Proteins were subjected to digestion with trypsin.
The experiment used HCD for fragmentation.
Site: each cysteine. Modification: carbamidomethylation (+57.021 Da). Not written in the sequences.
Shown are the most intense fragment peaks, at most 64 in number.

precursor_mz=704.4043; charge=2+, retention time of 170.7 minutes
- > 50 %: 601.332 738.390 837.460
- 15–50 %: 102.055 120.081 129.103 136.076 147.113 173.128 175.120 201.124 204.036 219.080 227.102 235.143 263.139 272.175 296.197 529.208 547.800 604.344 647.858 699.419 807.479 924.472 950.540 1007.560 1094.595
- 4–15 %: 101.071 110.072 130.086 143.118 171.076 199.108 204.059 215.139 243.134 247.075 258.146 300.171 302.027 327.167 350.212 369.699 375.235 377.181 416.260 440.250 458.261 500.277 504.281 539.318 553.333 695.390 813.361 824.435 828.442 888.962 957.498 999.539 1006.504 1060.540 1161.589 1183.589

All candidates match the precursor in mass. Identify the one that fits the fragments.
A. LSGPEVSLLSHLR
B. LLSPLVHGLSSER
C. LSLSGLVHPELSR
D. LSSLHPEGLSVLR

Answer: C
Matching the b and y ions to the spectrum gives 5 for A, 4 for B, 16 for C and 6 for D.

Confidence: 99%
Identified fragments: 102.06 [immonium E]; 110.07 [immonium H]; 173.13 [a2]; 175.12 [y1]; 199.11 [internal PE-CO]; 201.12 [b2]; 215.14 [internal EL-CO]; 227.10 [internal PE]; 243.13 [internal EL]; 258.15 [internal LSG]; 296.20 [b3-H2O]; 369.70 [y6++]; 375.24 [y3]; 440.25 [b5-H2O]; 458.26 [b5]; 504.28 [y4]; 547.80 [y10++]; 553.33 [b6-H2O]; 601.33 [y5]; 604.34 [y11++]; 647.86 [y12++]; 695.39 [precursor-H2O++]; 738.39 [y6]; 807.48 [b8]; 837.46 [y7]; 950.54 [y8]; 1007.56 [y9]; 1094.60 [y10]